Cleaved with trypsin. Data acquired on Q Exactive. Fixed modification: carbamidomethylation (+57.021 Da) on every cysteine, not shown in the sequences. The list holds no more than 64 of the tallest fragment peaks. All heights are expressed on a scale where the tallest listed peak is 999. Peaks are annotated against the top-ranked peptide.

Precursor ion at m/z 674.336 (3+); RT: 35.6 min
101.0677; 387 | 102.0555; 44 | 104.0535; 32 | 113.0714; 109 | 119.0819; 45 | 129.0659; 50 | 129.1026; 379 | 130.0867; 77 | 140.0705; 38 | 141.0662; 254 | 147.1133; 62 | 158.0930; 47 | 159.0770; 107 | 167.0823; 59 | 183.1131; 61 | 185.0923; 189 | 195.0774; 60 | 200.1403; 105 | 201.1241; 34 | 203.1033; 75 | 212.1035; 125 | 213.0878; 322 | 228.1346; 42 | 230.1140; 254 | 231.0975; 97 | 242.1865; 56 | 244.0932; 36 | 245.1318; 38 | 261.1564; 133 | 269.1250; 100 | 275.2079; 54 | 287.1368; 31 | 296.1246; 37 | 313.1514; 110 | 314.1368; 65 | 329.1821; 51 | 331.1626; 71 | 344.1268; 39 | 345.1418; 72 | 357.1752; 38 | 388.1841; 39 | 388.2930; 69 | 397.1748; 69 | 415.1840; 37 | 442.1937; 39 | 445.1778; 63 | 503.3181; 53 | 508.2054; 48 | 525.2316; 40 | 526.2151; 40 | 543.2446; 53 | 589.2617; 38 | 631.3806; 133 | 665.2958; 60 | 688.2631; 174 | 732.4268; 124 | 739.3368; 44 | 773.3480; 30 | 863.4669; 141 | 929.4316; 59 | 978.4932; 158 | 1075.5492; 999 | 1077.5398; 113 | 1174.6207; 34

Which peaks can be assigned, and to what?
147.1133 y1 +K; 275.2079 y2 +K; 388.2930 y3 +L; 503.3181 y4 +D; 631.3806 y6 +GA; 732.4268 y7 +T; 863.4669 y8 +M; 978.4932 y9 +D; 1075.5492 y10 +P; 1174.6207 y11 +V; 159.0770 b2 +GT; 287.1368 b3 +Q; 388.1841 b4 +T; 129.1026 y1-H2O; 130.0867 y1-NH3; 141.0662 b2-H2O; 269.1250 b3-H2O; 929.4316 b9-NH3; 212.1035 internal TGA-H2O; 230.1140 internal TGA; 244.0932 internal GAD; 313.1514 internal TQT-H2O; 329.1821 internal TQV; 331.1626 internal TQT; 344.1268 internal PDM; 345.1418 internal TGAD; 357.1752 internal GADL; 445.1778 internal PDMT; 102.0555 Imm-E; 104.0535 Imm-M

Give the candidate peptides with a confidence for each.
GTQTETTQVPDMTGADLKK (confidence 0.99)

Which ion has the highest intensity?
Assignment for m/z 1075.5492: y10, i.e. the last 10 residues (PDMTGADLKK), charge 1+.